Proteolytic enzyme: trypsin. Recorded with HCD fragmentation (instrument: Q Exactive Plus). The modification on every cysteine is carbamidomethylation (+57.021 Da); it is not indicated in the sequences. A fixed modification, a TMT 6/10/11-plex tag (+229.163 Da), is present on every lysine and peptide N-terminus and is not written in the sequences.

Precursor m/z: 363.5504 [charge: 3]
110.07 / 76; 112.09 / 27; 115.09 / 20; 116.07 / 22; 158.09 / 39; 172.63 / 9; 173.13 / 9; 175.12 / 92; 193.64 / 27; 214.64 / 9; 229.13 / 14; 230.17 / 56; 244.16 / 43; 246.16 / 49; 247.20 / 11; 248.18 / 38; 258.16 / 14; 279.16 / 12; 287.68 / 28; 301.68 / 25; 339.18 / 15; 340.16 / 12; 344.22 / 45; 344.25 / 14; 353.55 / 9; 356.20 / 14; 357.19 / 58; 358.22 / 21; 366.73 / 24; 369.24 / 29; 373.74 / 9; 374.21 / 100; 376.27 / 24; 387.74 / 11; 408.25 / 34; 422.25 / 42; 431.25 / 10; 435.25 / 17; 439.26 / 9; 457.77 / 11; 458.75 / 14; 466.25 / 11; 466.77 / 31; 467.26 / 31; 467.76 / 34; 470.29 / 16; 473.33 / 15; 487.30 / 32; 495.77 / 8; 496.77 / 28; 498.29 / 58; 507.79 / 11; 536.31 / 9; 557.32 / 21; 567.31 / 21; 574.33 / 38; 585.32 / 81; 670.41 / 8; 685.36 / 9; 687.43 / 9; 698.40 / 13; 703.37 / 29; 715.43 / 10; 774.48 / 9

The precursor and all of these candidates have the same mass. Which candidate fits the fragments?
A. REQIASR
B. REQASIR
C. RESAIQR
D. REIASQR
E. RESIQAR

E
Matched b and y ions by option: 6 for A, 6 for B, 8 for C, 6 for D and 13 for E.

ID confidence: near certain
Ions assigned: 112.09 is imm(R-NH3); 158.09 is y1-NH3+; 175.12 is y1+; 193.64 is b1++; 229.13 is y2-NH3+; 230.17 is whole tag; 246.16 is y2+; 258.16 is b2++; 301.68 is b3++; 356.20 is y3-H2O+; 357.19 is y3-NH3+; 358.22 is b4++; 374.21 is y3+; 422.25 is b5++; 457.77 is b6++; 487.30 is y4+; 498.29 is b2-NH3+; 574.33 is y5+; 585.32 is b3-NH3+; 685.36 is y6-H2O+; 687.43 is a4+; 698.40 is b4-NH3+; 703.37 is y6+; 715.43 is b4+